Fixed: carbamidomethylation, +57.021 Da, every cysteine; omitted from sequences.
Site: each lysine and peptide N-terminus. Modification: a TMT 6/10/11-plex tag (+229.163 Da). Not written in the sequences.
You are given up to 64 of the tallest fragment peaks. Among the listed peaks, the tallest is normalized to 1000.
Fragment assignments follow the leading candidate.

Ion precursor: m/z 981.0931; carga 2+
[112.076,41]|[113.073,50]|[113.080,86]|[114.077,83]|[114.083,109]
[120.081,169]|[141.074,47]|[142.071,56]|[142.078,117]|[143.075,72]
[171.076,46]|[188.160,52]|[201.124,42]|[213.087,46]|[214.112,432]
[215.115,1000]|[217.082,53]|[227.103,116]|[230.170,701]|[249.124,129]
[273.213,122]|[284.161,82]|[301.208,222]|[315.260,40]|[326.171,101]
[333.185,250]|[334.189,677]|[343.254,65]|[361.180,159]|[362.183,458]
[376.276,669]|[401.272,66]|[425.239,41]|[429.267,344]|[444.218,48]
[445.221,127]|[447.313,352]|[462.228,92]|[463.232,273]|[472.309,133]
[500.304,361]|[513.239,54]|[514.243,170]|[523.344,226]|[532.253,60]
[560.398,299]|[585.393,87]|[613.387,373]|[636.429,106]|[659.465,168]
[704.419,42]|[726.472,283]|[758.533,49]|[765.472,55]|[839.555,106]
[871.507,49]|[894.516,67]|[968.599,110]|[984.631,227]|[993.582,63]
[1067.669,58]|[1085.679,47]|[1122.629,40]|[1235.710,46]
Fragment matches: {"imm F": 120.081, "intact tag": 230.170, "a1": 273.213, "b1": 301.208, "y1": 376.276, "a2": 401.272, "b2": 429.267, "a3": 472.309, "b3": 500.304, "y2": 523.344, "a4": 585.393, "b4": 613.387, "y3": 636.429, "b5": 726.472, "y4": 765.472, "b6": 839.555, "y5": 894.516, "b7": 968.599, "y6": 993.582, "b8": 1067.669, "y7": 1122.629, "y8": 1235.710}
Proposed peptide: AQALLLEVEEIFK, probability 0.99
Modified residues: only the fixed ones; Chemical formula: C86[13C]8H155N17[15N]2O25; Theoretical neutral mass: 1960.1651 Da; Matched intensity: 40%; Cleavages seen: 12 of 12; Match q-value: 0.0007; Source protein: Ectonucleoside triphosphate diphosphohydrolase 5 (Entpd5, Q9WUZ9); Protein's organism: Mus musculus; Order not fixed by the main ion series: none

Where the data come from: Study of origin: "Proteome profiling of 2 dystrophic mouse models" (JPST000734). Sample source (organism): Mus musculus. Experimental condition: strain: C57BL/6 background; material: tibialis anterior muscle; health: mixed: healthy and Duchenne muscular dystrophy models; multiplexed genotypes: wild type, mdx, mdx52 (3 mice each); fraction: IEF fraction 41. The protease here was trypsin. The spectra come from Q Exactive, and fragmentation was by HCD.